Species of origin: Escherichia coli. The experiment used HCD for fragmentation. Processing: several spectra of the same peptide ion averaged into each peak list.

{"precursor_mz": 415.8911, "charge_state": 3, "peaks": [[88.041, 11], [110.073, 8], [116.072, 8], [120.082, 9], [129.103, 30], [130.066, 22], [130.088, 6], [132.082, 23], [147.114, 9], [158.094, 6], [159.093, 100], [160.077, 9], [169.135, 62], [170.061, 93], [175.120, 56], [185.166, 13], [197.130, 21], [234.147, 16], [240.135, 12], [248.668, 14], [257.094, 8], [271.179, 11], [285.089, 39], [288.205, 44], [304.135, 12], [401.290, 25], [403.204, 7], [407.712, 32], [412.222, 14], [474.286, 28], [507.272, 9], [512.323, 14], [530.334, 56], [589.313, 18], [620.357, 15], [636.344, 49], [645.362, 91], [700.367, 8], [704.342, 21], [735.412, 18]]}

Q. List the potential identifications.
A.
#1 QKTALDDWLR (prob. 99%)

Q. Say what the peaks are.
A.
| m/z | ion |
|---|---|
| 88.041 | Imm-D |
| 120.082 | b2-H2O++ |
| 158.094 | y1-NH3 |
| 159.093 | Imm-W |
| 175.120 | y1 |
| 240.135 | b2-NH3 |
| 271.179 | y2-NH3 |
| 288.205 | y2 |
| 412.222 | b4-NH3 |
| 474.286 | y3 |
| 589.313 | y4 |
| 704.342 | y5 |